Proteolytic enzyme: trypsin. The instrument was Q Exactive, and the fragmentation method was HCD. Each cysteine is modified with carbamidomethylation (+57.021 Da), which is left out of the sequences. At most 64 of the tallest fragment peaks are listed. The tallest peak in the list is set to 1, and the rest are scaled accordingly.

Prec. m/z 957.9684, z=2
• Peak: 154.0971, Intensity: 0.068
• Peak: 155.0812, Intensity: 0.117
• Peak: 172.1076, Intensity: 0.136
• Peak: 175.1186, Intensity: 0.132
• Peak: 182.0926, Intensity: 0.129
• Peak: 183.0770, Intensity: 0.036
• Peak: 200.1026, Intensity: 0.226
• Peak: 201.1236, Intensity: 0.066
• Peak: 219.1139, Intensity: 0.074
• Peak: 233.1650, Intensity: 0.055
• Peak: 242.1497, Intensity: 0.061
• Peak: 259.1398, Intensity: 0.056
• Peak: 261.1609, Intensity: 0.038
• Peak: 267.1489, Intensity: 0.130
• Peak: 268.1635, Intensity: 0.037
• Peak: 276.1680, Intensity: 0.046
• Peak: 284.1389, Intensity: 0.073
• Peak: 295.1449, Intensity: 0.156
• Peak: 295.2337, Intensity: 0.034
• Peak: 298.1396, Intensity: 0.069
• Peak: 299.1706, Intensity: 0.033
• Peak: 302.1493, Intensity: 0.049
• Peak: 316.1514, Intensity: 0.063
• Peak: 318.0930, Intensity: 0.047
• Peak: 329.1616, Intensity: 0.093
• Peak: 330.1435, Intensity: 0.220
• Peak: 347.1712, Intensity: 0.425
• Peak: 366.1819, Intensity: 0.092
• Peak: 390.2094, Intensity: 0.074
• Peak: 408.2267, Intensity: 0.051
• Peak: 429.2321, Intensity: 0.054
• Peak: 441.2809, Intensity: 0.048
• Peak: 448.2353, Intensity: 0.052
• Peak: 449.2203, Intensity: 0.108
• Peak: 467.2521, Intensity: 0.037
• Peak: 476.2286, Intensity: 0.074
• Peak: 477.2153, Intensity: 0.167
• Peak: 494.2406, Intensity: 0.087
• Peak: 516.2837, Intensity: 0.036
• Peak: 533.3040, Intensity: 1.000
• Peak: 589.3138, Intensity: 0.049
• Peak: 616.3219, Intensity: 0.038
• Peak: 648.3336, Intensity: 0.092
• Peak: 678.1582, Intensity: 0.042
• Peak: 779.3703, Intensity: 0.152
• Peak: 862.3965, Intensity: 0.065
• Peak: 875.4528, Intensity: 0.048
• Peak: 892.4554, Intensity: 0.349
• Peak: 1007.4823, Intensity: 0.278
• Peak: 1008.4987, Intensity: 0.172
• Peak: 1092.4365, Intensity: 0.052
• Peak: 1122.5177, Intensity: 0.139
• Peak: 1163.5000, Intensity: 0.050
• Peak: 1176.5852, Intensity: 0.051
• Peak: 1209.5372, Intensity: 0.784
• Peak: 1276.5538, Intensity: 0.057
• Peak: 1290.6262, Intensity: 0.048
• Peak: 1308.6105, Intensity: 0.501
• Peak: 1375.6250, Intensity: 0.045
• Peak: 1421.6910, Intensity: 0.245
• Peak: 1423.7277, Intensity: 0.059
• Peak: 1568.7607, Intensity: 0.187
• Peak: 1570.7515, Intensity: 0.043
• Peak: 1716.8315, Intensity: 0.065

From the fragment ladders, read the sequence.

Precursor m/z 957.9684 at 2+ works out to 1913.922 Da neutral mass.

Start at 19.018 (water plus a proton) and follow the y series from the C-terminus:
y1 175.1186: +156.1008 = R
y2 276.1680: +101.0494 = T
y? 533.3040: +257.1360 = possibly A + W, or E + K, or R + T
y? 648.3336: +115.0296 = D
y? 779.3703: +131.0367 = M
y? 892.4554: +113.0851 = L/I
y? 1007.4823: +115.0269 = D
y? 1122.5177: +115.0354 = D
y? 1209.5372: +87.0195 = S
y? 1308.6105: +99.0733 = V
y? 1421.6910: +113.0805 = L/I
y? 1568.7607: +147.0697 = F
Whole peptide (MH+) minus the last y ion: 346.17 = an open gap

For the b series, read from the N-terminus and start from a proton (1.007):
b2 200.1026: +199.0953 = possibly A + Q
b3 347.1712: +147.0686 = F
b4 494.2406: +147.0694 = F

Combined: {199.0953}FFLVSDDLMD{257.1360}TR. These steps give only the mass of each gap. Any L could be I.

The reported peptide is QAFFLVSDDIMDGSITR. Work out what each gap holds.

QA accounts for the 199.0953 gap (calc. 199.096).
GSI accounts for the 257.1360 gap (calc. 257.138).
Calculated mass 1913.919 Da; observed 1913.922 Da.

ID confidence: 0.99
Matched peaks:
533.30  y5
1209.54  y11
1308.61  y12
347.17  b3
892.46  y8
1007.48  y9
1421.69  y13
200.10  b2
330.14  b3-NH3
1568.76  y14
477.22  b4-NH3
295.14  int(FF)
779.37  y7
1122.52  y10
172.11  a2
175.12  y1
267.15  int(FF-CO)
182.09  b2-H2O
329.16  b3-H2O
366.18  int(AFF)
648.33  y6
494.24  b4
219.11  int(AF)
476.23  b4-H2O
201.12  int(SI)
259.14  y2-NH3
233.17  int(FL-CO)
408.23  int(FFL)
589.31  b5-H2O
318.09  int(SDD)
276.17  y2
261.16  int(FL)
183.08  b2-NH3